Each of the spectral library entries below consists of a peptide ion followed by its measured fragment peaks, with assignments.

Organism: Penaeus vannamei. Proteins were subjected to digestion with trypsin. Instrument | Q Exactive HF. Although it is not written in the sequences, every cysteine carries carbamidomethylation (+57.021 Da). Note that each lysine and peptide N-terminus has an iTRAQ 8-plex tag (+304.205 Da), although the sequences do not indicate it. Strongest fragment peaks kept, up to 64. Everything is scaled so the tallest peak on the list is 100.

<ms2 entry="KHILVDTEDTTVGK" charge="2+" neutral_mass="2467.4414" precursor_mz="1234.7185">
<peak_list>
  <pt mz="138.054" h="6"/>
  <pt mz="139.086" h="20"/>
  <pt mz="141.093" h="81"/>
  <pt mz="147.110" h="71"/>
  <pt mz="149.116" h="18"/>
  <pt mz="159.104" h="20"/>
  <pt mz="203.183" h="100"/>
  <pt mz="204.087" h="10"/>
  <pt mz="205.190" h="26"/>
  <pt mz="221.194" h="78"/>
  <pt mz="223.200" h="21"/>
  <pt mz="305.206" h="38" annotation="whole tag"/>
  <pt mz="388.280" h="12"/>
  <pt mz="451.311" h="46" annotation="y1"/>
  <pt mz="508.333" h="90" annotation="y2"/>
  <pt mz="517.314" h="13"/>
  <pt mz="535.322" h="7"/>
  <pt mz="550.865" h="8"/>
  <pt mz="600.400" h="9"/>
  <pt mz="607.402" h="26" annotation="y3"/>
  <pt mz="654.370" h="9"/>
  <pt mz="657.913" h="13"/>
  <pt mz="659.840" h="12"/>
  <pt mz="672.380" h="9"/>
  <pt mz="708.444" h="15" annotation="y4"/>
  <pt mz="709.515" h="14" annotation="a1"/>
  <pt mz="736.499" h="10"/>
  <pt mz="737.500" h="97" annotation="b1"/>
  <pt mz="767.454" h="9"/>
  <pt mz="809.497" h="43" annotation="y5"/>
  <pt mz="830.466" h="15" annotation="b9 2+"/>
  <pt mz="846.564" h="14" annotation="a2"/>
  <pt mz="874.558" h="59" annotation="b2"/>
  <pt mz="880.536" h="6"/>
  <pt mz="900.499" h="9"/>
  <pt mz="913.511" h="17"/>
  <pt mz="922.518" h="15" annotation="b11-H2O 2+"/>
  <pt mz="924.516" h="10" annotation="y6"/>
  <pt mz="959.650" h="15" annotation="a3"/>
  <pt mz="972.045" h="10" annotation="b12-H2O 2+"/>
  <pt mz="987.642" h="41" annotation="b3"/>
  <pt mz="1010.619" h="6"/>
  <pt mz="1094.625" h="6"/>
  <pt mz="1100.724" h="31" annotation="b4"/>
  <pt mz="1115.598" h="6"/>
  <pt mz="1116.113" h="7"/>
  <pt mz="1123.617" h="10"/>
  <pt mz="1124.140" h="19"/>
  <pt mz="1124.625" h="59"/>
  <pt mz="1154.612" h="31" annotation="y8"/>
  <pt mz="1199.797" h="29" annotation="b5"/>
  <pt mz="1225.720" h="21" annotation="p-H2O 2+"/>
  <pt mz="1226.203" h="15" annotation="p-NH3 2+"/>
  <pt mz="1269.640" h="21" annotation="y9"/>
  <pt mz="1314.823" h="40" annotation="b6"/>
  <pt mz="1368.715" h="11" annotation="y10"/>
  <pt mz="1481.800" h="16" annotation="y11"/>
  <pt mz="1488.732" h="11"/>
  <pt mz="1594.860" h="9" annotation="y12"/>
  <pt mz="1659.936" h="21" annotation="b9"/>
  <pt mz="1731.954" h="20" annotation="y13"/>
  <pt mz="1944.032" h="10" annotation="b12-NH3"/>
  <pt mz="2146.229" h="7"/>
  <pt mz="2164.222" h="36"/>
</peak_list>
</ms2>
Assignment confidence: 99%